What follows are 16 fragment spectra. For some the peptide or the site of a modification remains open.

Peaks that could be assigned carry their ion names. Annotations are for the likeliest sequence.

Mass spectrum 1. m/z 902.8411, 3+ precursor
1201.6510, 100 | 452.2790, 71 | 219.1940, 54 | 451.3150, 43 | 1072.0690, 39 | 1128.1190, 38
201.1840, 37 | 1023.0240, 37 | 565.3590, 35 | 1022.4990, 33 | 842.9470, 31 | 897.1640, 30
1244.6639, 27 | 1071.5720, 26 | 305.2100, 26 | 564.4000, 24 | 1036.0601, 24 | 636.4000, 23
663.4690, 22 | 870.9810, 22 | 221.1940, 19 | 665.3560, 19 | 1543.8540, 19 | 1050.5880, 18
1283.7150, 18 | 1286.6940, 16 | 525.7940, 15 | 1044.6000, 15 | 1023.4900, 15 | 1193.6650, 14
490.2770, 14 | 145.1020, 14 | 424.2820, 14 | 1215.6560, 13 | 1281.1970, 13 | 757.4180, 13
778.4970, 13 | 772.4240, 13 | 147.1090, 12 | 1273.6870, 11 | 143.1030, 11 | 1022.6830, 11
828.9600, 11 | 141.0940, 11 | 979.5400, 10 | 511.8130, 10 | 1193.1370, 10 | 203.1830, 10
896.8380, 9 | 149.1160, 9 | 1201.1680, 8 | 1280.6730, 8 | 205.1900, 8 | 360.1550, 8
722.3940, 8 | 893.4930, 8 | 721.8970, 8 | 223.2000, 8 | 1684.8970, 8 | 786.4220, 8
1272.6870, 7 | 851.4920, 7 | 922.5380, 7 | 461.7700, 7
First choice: no confident match

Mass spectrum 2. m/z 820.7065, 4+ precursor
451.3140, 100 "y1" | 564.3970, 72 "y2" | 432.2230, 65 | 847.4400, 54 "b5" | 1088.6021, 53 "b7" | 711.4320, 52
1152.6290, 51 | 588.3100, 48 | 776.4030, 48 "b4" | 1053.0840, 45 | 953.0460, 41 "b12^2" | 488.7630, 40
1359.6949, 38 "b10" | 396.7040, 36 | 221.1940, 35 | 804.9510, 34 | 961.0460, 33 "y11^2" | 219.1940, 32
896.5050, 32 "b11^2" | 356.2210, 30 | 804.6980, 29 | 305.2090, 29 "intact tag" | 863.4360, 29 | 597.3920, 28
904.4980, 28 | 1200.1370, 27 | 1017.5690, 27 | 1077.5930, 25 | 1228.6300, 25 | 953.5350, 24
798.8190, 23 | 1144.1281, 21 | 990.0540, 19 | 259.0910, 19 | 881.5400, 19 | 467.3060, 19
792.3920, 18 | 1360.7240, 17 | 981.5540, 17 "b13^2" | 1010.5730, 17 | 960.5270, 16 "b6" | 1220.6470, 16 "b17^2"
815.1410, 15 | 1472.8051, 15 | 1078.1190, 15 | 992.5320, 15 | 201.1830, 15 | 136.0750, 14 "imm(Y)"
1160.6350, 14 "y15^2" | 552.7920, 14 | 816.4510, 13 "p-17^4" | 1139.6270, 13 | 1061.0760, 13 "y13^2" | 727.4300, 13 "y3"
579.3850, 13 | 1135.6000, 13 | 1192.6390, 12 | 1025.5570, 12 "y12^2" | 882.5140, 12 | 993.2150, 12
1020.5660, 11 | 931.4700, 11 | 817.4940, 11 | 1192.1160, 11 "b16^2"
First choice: (itraq8)-NVEEAIQAAEK(itraq8)IGYEEGLM(diox)IK(itraq8), 90%

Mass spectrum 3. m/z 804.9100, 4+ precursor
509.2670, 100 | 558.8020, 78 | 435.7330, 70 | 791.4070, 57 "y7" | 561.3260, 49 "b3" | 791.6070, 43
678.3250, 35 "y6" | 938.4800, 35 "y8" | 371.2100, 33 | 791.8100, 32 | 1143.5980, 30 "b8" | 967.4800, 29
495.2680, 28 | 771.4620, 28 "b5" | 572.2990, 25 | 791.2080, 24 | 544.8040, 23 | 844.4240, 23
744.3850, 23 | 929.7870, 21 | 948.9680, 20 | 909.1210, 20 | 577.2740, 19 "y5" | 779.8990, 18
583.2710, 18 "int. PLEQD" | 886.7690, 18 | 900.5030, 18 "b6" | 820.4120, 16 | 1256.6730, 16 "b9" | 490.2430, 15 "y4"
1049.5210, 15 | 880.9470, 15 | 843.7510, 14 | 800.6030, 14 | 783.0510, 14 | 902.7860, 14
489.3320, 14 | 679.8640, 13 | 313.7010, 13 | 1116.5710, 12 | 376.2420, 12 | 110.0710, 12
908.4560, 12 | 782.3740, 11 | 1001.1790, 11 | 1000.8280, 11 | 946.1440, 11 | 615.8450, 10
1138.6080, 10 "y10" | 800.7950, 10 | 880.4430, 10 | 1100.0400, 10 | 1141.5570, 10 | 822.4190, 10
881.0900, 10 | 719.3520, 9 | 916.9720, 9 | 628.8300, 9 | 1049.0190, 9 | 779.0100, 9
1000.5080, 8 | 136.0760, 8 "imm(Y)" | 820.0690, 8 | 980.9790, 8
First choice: (itraq8)-ANAPLEQDLYSDDVGNASLFLTSPM(ox)AR with an M+1 precursor, 80% / (itraq8)-ANAPLEQDLYSDDVGN(deam)ASLFLTSPM(ox)AR, 5% / none of these, 15%
A deamidated peptide is hard to tell from a heavier isotope of the unmodified one.

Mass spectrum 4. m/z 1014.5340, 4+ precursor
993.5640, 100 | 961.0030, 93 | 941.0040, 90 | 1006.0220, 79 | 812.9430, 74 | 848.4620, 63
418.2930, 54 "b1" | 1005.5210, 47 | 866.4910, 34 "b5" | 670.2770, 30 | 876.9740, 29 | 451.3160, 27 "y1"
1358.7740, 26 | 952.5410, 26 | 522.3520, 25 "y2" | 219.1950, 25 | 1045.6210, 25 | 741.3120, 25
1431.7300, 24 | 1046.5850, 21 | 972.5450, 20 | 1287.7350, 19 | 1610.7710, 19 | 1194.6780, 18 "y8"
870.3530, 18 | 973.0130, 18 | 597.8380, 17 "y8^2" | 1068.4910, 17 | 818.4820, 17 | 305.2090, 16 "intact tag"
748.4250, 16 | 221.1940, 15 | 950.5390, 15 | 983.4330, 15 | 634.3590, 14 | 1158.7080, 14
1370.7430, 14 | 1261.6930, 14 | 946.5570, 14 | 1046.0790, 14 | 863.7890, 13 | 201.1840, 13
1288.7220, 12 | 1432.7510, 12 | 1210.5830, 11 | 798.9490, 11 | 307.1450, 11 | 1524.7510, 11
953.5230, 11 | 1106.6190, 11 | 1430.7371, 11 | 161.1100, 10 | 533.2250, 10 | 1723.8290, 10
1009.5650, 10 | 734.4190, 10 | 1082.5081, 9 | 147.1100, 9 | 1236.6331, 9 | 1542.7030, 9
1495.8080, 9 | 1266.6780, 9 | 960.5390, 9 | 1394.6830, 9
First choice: (itraq8)-LM(ox)TTVPLEDFGPW(ox)EEK(itraq8)EFAPEADFLAK(itraq8), 25% / (itraq8)-LM(ox)TTVPLEDFGP(ox)WEEK(itraq8)EFAPEADFLAK(itraq8), 5% / (itraq8)-LM(ox)TTVP(ox)LEDFGPWEEK(itraq8)EFAPEADFLAK(itraq8), 5% / none of these, 65%
The peaks do not settle the modification site.

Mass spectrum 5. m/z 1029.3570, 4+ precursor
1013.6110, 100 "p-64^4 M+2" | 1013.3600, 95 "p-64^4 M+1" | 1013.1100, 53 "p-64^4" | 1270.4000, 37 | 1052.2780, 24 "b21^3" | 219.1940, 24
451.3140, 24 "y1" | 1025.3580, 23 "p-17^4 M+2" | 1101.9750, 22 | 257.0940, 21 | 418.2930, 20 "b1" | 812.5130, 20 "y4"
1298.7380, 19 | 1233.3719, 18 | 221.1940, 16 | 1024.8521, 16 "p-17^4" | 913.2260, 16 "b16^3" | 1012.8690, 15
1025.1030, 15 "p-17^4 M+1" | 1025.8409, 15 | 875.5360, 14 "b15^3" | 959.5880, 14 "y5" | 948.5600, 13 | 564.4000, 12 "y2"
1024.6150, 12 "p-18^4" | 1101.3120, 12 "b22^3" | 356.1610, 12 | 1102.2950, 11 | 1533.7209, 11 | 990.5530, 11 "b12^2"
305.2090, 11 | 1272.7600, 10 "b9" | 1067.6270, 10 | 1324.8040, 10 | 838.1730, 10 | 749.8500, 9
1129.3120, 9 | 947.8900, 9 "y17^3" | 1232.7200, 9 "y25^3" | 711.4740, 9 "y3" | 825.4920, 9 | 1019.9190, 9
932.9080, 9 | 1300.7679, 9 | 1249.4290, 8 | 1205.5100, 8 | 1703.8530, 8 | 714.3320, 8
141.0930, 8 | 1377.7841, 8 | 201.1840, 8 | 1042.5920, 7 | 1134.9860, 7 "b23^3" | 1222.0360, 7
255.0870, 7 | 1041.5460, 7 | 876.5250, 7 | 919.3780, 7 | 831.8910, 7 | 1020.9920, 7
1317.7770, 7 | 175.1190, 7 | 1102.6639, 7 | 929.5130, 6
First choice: (itraq8)-ITVLEALLDK(itraq8)C(cam)DK(itraq8)VIIGGGM(ox)VFTFLK(itraq8) with an M+1 precursor, 85% / none of these, 15%

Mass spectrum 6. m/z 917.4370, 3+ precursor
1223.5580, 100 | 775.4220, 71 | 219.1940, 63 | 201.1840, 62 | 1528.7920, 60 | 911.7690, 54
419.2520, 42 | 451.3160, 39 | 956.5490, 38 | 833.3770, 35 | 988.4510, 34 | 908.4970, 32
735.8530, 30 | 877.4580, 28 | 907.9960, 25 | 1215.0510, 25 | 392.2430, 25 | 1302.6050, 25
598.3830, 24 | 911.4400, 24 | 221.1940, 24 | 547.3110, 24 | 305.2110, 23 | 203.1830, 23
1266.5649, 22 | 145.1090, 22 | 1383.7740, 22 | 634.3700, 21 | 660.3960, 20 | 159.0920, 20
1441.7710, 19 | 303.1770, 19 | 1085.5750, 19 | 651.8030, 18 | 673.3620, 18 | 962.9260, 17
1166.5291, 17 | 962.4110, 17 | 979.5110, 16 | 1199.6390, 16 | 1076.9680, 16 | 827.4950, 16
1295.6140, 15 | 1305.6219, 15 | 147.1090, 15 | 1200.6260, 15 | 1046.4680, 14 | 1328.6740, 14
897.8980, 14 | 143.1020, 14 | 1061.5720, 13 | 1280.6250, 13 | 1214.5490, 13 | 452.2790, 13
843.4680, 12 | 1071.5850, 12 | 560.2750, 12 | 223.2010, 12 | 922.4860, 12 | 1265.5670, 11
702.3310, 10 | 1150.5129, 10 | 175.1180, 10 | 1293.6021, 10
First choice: unidentified

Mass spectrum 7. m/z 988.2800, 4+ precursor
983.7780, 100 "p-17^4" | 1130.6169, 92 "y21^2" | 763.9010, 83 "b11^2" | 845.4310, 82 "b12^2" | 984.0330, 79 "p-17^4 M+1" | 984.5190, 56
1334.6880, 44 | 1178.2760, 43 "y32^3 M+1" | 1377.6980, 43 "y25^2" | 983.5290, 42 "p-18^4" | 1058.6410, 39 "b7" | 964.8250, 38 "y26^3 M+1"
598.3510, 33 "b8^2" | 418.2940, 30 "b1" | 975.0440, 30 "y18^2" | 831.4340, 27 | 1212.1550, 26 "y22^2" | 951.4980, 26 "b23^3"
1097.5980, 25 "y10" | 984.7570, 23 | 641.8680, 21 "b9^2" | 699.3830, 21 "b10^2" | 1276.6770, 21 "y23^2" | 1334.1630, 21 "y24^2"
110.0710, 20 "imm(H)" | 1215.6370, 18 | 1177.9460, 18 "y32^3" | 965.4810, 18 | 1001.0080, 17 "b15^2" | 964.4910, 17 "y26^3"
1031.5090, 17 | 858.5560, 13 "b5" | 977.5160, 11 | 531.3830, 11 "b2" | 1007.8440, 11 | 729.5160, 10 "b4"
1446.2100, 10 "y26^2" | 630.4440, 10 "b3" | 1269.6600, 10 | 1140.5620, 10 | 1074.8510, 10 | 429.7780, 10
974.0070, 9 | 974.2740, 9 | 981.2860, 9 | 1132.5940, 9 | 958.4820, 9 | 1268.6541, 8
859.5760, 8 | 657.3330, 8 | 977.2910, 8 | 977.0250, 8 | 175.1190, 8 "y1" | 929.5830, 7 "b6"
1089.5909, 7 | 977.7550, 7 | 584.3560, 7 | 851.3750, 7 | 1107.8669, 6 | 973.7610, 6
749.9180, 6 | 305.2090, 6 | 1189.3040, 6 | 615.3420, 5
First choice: (itraq8)-IIVVEAEHSDEYPVDTVIRPVADGLELEGNPIR with an M+1 precursor, 90%

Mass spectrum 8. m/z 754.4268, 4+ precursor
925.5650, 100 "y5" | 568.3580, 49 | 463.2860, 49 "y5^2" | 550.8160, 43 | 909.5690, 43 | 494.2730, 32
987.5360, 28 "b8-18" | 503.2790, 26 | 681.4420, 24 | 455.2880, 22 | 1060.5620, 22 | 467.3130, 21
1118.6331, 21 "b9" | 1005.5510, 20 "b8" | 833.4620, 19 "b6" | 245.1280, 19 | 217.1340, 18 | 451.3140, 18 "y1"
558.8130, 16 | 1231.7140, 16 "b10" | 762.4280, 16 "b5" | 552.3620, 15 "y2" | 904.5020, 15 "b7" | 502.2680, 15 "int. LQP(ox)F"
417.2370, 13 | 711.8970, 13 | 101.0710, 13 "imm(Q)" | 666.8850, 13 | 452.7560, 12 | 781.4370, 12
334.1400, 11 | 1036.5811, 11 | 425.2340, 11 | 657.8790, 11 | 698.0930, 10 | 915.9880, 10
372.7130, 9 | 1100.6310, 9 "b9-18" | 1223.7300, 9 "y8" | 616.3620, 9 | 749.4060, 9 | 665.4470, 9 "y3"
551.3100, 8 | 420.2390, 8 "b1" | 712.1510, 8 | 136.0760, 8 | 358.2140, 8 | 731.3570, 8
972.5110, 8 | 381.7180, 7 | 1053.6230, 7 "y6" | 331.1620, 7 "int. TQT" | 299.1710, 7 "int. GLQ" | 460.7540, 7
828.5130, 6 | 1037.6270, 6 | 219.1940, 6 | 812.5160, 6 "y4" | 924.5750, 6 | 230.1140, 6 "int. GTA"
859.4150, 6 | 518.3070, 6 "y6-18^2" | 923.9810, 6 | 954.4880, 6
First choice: (itraq8)-DIGTAAATILTQTTEGLQP(ox)FLTK(itraq8), 60% / none of these, 40%

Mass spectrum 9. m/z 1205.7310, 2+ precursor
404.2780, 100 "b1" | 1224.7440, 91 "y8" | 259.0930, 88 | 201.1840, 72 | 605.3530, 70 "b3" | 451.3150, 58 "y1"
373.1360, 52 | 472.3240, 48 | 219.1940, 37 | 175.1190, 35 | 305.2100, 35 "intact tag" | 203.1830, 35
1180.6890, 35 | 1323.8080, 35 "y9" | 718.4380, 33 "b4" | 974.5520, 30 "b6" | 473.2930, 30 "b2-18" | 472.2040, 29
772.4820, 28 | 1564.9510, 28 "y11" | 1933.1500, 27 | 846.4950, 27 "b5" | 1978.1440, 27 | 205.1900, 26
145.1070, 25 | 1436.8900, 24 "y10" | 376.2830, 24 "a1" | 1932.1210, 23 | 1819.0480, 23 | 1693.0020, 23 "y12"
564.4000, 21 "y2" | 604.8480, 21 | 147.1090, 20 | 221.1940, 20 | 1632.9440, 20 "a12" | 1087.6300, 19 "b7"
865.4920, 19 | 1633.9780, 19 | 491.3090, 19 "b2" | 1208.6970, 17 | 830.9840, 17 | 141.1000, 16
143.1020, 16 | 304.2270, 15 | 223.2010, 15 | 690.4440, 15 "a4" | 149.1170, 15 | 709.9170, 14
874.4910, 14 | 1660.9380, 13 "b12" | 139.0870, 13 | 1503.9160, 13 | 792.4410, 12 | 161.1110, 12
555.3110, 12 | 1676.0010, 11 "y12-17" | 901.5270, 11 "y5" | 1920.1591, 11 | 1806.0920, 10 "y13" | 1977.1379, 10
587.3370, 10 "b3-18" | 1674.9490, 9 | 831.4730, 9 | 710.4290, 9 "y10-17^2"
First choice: (itraq8)-VSNLQQLVPLLESVIK(itraq8) with a sodium ion in place of a proton (+21.982 Da) (unlocalised), 90%

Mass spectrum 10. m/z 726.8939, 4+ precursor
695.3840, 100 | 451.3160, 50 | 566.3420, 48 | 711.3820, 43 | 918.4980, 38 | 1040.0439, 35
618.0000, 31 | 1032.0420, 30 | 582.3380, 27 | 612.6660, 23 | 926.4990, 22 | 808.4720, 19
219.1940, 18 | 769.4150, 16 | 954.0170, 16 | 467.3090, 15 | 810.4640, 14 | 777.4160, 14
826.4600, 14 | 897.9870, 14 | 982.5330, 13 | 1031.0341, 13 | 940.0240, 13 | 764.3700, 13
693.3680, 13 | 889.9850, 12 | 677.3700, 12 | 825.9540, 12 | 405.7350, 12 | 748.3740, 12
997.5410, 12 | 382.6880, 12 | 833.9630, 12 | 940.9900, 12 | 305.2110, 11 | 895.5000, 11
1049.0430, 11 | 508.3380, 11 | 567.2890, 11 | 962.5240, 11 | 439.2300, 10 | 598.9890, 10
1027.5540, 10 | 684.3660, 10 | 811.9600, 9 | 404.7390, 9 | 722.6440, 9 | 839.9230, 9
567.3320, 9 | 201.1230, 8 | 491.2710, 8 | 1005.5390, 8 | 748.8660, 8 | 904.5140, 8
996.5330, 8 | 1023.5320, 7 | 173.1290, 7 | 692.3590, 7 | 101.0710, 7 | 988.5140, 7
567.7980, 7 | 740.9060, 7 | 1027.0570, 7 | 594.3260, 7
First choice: unidentified

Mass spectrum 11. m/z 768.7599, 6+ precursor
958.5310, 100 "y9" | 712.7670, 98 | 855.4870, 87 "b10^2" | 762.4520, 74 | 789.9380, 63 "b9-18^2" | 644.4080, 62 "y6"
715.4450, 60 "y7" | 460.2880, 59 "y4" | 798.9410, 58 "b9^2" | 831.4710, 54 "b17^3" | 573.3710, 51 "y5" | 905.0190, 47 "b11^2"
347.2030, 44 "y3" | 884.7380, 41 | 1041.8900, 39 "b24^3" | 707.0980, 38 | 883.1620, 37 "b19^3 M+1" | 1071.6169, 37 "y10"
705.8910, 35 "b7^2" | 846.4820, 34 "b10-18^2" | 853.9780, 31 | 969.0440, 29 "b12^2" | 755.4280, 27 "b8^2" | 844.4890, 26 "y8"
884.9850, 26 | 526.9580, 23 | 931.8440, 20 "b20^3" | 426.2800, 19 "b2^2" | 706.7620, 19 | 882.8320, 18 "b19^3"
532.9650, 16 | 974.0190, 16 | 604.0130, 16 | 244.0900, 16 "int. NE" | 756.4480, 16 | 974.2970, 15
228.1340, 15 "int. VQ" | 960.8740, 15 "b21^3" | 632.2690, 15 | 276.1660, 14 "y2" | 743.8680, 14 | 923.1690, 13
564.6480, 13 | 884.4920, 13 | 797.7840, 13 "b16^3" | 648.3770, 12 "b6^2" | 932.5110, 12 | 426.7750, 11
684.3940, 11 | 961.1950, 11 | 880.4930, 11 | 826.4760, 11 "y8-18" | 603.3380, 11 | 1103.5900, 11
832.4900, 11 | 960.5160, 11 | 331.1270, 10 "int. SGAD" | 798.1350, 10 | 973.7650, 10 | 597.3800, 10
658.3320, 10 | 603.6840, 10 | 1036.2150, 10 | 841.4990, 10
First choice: (itraq8)-NK(itraq8)PFAEDVSLVQLANRTPGFSGADLANLLNEAAILATR with an M+2 precursor, 70% / (itraq8)-NK(itraq8)PFAEDVSLVQLAN(deam)RTPGFSGADLANLLNEAAILATR with an M+1 precursor, 15% / (itraq8)-NK(itraq8)PFAEDVSLVQLANRTPGFSGADLAN(deam)LLNEAAILATR with an M+1 precursor, 10%
A deamidated peptide is hard to tell from a heavier isotope of the unmodified one.

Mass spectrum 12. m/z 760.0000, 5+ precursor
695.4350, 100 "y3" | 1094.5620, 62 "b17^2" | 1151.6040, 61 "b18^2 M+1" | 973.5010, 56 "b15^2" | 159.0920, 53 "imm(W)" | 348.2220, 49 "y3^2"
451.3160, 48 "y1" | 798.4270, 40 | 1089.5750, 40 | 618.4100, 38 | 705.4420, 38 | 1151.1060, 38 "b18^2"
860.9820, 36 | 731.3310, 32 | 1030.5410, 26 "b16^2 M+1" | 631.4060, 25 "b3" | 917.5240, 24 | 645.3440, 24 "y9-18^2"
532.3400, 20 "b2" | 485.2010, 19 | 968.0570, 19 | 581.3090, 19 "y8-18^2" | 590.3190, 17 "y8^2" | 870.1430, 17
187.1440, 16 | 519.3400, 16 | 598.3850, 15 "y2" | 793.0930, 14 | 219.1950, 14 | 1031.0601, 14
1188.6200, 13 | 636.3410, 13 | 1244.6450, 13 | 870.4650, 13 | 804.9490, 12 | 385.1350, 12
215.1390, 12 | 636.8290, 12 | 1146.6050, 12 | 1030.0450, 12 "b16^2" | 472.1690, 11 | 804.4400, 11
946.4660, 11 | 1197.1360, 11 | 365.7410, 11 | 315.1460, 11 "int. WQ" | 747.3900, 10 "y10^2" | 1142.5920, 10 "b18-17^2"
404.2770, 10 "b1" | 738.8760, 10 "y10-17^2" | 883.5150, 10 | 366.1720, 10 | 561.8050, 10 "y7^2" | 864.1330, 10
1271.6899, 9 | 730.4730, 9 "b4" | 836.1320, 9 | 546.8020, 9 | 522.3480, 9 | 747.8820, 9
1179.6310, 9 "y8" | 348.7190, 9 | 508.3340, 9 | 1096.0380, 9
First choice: (itraq8)-VQVVM(ox)NTEGRPLDADIELWQGPDNTPFK(itraq8) with an M+2 precursor, 85% / (itraq8)-VQVVM(ox)NTEGRPLDADIELWQ(deam)GPDNTPFK(itraq8) with an M+1 precursor, 5%
A deamidated peptide is hard to tell from a heavier isotope of the unmodified one.

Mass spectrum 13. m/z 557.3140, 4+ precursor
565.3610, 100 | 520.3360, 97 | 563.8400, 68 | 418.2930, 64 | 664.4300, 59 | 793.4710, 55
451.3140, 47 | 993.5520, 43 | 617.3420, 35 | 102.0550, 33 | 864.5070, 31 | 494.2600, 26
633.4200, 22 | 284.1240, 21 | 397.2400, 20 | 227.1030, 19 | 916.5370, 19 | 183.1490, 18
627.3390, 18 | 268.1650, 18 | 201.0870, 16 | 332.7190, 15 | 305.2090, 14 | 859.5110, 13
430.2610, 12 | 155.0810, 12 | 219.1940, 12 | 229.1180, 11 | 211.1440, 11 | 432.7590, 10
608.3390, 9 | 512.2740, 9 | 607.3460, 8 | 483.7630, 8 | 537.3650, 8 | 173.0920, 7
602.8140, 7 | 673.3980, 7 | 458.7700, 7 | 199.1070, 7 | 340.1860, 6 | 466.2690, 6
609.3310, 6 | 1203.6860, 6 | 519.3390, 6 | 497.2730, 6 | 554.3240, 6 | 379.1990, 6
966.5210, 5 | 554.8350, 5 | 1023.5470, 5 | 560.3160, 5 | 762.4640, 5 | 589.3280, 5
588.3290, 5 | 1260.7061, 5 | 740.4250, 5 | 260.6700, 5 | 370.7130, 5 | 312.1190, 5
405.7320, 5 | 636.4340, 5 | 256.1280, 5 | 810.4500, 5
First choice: unknown

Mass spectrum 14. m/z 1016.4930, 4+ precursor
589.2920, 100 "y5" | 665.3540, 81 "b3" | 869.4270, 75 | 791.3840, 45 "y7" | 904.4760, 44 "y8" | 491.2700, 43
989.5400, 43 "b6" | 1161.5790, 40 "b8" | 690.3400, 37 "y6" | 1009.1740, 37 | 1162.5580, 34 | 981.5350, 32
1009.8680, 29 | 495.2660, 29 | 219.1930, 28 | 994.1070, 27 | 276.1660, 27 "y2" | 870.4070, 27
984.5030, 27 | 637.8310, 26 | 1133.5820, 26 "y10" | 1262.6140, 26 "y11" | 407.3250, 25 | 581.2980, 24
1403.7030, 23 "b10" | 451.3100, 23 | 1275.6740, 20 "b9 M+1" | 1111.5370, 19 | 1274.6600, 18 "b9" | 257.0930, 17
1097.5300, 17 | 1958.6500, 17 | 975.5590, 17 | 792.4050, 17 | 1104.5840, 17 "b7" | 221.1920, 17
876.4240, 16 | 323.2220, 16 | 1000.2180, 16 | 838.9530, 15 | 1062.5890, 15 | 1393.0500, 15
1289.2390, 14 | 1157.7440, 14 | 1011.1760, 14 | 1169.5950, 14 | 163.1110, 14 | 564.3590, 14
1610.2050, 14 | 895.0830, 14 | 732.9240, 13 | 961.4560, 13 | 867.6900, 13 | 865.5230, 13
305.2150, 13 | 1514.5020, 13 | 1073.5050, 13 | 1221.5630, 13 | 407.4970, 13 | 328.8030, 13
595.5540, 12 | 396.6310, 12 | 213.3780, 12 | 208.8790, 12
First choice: (itraq8)-M(ox)VNPNLDGLEGNYSGLVDESFDLETQLTTPTDTR with an M+1 precursor, 85% / none of these, 15%

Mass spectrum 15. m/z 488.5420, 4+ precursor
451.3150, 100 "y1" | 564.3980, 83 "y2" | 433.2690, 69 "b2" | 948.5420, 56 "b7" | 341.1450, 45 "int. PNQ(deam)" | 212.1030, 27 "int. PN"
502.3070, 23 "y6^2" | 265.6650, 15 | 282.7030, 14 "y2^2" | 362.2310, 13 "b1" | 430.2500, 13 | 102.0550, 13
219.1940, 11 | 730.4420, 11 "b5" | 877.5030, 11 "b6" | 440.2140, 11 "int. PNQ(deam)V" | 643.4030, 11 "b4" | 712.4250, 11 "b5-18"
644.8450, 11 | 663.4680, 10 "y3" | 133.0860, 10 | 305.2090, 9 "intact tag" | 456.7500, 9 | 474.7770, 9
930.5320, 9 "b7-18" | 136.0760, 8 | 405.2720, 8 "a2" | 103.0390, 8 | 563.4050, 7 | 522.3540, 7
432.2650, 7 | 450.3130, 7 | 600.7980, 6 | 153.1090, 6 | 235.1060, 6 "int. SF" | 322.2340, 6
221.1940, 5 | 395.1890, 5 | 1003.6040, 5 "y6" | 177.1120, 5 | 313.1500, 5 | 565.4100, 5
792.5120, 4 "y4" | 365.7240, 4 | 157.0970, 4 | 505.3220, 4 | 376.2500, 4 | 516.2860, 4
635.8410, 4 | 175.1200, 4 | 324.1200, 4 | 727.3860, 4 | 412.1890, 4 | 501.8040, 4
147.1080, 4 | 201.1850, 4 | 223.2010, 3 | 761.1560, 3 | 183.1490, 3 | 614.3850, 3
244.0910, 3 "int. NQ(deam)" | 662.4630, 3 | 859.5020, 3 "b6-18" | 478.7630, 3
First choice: (itraq8)-GAPLSFAPNQ(deam)VIK(itraq8), 60% / (itraq8)-GAPLSFAPN(deam)QVIK(itraq8), 30%

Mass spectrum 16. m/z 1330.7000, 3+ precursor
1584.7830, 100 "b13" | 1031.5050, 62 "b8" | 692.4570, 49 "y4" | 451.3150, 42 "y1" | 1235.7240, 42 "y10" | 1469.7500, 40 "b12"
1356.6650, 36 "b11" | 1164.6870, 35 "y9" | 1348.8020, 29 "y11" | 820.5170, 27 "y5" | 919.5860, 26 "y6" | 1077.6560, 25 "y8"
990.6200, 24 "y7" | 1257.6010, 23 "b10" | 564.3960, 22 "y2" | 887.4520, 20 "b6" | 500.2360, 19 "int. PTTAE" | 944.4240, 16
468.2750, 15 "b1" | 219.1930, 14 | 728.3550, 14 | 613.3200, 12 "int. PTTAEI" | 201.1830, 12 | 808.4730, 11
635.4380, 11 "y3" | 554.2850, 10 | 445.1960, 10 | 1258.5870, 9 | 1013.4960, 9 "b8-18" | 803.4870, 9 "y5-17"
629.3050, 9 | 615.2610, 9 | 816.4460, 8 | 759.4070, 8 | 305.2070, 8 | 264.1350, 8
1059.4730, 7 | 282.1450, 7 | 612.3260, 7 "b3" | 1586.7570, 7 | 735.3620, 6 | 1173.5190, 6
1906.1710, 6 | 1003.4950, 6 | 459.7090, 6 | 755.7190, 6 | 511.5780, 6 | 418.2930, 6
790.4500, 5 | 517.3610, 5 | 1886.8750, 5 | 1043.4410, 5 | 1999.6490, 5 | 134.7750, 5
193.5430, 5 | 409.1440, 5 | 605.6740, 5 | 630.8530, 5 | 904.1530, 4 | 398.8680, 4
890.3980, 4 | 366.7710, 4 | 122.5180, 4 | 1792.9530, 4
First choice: (itraq8)-YGSFGAGSPEVLDPTTAEIDTDILASSAVQGALK(itraq8) with an M+1 precursor, 99%

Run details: Species sampled: Phaeodactylum tricornutum. The proteins were cleaved with trypsin. The measurements were made on LTQ Orbitrap Velos.